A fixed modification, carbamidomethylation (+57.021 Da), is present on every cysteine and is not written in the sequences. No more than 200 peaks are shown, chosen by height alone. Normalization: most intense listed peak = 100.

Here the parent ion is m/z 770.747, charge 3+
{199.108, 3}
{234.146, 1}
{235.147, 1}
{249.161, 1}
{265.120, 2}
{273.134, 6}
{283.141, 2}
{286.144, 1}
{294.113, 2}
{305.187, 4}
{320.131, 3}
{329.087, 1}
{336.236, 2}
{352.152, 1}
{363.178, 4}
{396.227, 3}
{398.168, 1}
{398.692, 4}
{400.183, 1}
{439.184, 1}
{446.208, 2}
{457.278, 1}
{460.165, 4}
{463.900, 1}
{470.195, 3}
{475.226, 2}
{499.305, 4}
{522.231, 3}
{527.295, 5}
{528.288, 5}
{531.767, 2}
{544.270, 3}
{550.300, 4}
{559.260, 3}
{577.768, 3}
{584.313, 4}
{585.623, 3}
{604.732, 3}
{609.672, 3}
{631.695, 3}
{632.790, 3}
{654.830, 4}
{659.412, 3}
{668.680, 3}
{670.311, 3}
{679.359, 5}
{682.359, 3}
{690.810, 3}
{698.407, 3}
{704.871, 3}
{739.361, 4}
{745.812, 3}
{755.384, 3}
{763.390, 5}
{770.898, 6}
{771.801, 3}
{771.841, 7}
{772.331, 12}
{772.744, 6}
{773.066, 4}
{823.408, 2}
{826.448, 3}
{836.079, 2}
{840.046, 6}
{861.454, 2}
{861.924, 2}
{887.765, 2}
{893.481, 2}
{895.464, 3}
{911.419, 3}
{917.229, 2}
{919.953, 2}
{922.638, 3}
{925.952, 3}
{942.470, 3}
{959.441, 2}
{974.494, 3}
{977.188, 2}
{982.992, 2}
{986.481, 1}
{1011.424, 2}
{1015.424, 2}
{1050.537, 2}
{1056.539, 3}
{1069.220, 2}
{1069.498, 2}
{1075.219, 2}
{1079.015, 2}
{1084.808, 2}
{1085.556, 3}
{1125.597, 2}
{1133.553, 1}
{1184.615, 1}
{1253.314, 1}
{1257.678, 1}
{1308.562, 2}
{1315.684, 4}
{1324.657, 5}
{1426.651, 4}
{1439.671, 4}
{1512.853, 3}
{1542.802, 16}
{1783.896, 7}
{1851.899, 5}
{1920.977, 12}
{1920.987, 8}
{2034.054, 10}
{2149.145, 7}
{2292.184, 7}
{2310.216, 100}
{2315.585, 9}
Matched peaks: y2 +SK (234.146); y6 (659.412); y9++ +MHQ (528.288); y16 (1783.896); y17 +H (1920.977); y18 +L (2034.054); b4 (527.295); b5 +G (584.313); b7 +LE (826.448); b8 +C (986.481); b9 +V (1085.556); b10 +V (1184.615); b15++ (861.924); b16++ +Q (925.952); a2 (249.161); a4 (499.305); precursor (2310.216)
Assignment: YLLHGLECVVAMHQAQLISK (prob. 90%)
Chemical formula: C103H168N28O28S2; Theoretical neutral mass: 2309.2024 Da; Explained intensity: 35%; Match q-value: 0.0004

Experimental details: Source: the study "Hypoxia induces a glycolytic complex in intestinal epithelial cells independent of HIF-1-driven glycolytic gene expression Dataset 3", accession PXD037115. The sample under study is from Homo sapiens. Recorded for this sample: strain: Caco-2; material: cells. Digested with trypsin. Measured on Q Exactive. Fragment peaks have been charge-reduced to 1+ wherever their charge could be determined.